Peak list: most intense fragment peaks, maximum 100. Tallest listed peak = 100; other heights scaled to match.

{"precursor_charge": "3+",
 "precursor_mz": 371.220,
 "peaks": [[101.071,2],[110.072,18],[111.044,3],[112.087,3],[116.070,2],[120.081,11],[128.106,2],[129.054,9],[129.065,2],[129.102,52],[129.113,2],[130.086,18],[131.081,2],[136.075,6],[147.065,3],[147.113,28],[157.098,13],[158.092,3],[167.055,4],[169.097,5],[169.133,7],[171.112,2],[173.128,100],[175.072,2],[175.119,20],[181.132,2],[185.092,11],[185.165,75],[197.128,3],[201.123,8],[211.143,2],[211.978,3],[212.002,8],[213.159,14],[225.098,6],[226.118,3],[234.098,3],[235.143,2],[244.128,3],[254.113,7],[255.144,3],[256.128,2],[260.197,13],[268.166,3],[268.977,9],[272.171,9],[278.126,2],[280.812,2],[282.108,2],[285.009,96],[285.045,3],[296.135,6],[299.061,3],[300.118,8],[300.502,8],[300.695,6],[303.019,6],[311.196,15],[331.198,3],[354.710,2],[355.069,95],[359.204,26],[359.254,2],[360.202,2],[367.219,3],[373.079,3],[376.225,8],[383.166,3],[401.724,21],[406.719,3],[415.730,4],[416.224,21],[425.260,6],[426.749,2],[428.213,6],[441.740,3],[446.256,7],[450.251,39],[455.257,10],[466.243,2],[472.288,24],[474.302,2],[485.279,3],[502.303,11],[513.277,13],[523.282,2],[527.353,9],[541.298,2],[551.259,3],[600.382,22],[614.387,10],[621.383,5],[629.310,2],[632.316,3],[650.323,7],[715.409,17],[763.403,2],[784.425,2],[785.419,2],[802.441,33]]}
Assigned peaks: 185.165 a2 | 450.251 y8(2+) | 802.441 y7 | 359.204 y3 | 472.288 y4 | 600.382 y5 | 401.724 y7(2+) | 175.119 y1 | 715.409 y6 | 213.159 b2 | 455.257 y4-NH3 | 272.171 y2 | 300.118 internal-PSD | 300.502 y8(3+) | 300.695 y5(2+) | 428.213 internal-PSDK | 112.087 immonium R-NH3 | 158.092 y1-NH3 | 255.144 y2-NH3 | 441.740 y8-NH3(2+) | 282.108 internal-PSD-H2O | 541.298 internal-PSDKL | 784.425 y7-H2O | 785.419 y7-NH3 | 129.113 immonium R
Match: LVPSDKLSPR (confidence 0.99)
Formula: C49H86N14O15
Explained intensity: 32%
Bonds covered: 8 of 9
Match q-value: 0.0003
Precursor neutral mass: 1110.638 Da
Residues whose order the peaks leave open: L1-V2

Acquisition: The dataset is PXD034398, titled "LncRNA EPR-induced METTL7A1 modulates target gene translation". This one is from Mus musculus. Enzyme: trypsin. The instrument was Q Exactive.